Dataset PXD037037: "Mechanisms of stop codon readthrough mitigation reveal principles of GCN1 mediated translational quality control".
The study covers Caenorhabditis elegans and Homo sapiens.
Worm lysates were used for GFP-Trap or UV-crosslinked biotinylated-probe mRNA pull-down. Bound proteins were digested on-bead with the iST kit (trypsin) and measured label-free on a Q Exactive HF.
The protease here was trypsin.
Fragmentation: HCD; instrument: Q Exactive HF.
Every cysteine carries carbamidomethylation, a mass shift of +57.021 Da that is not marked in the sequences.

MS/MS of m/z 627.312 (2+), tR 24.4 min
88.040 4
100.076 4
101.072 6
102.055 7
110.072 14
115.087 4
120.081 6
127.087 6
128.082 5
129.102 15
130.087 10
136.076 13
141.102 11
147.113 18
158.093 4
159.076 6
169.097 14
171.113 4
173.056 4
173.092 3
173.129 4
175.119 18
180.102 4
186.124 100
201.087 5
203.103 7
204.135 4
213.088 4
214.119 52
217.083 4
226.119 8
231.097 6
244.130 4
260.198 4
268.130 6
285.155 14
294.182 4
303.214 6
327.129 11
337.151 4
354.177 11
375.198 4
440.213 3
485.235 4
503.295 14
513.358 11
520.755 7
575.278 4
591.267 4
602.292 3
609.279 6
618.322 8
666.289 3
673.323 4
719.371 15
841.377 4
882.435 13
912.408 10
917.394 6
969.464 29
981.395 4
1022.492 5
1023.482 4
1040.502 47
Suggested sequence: NVASYTDAERK
Estimated confidence: 99%
Formula: C52H84N16O20
Calculated monoisotopic mass: 1252.6048 Da
Bond coverage: 8 of 10
Species: Caenorhabditis elegans
Precursor neutral mass: 1252.609 Da
Residues the ladder does not order: N1-V2, A8-E9
Identified fragments:
88.040 imm(D)
102.055 imm(E)
129.102 y1-18
130.087 y1-17
136.076 imm(Y)
147.113 y1
159.076 internal-AS
171.113 internal-VA
173.092 internal-AE-28
186.124 a2
201.087 internal-AE
214.119 b2
217.083 internal-TD
268.130 b3-17
285.155 b3
303.214 y2
354.177 b4-18
485.235 y8(2+)
503.295 y4
520.755 y9(2+)
618.322 y5
719.371 y6
882.435 y7
969.464 y8
1022.492 y9-18
1023.482 y9-17
1040.502 y9